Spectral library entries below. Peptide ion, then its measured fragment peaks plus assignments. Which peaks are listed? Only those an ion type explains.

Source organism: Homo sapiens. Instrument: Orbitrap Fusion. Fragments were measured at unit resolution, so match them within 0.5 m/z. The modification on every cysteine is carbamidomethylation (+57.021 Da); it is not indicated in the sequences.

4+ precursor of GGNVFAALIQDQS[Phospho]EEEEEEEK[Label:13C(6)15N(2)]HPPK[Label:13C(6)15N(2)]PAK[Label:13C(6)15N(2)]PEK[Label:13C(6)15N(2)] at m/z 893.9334
229.08(73) b3; 328.14(40) b4; 381.23(38) y3; 447.17(19) a5; 458.17(16) b5-NH3; 475.14(15) b5; 508.45(47) y9^2+; 685.37(36) y6; 686.40(15) y6 M+1; 1015.62(100) y9;
1016.61(40) y9 M+1; 1031.91(28) y17^2+; 1033.49(21) y26^3+; 1096.62(24) y18^2+; 1131.04(37) y19-H3PO4^2+; 1152.60(20) y10; 1195.30(22) y20-H3PO4^2+; 1252.69(81) y21-H3PO4^2+; 1356.79(20) y22-H2O^2+; 1373.17(32) y23-H3PO4^2+
Probability: 99%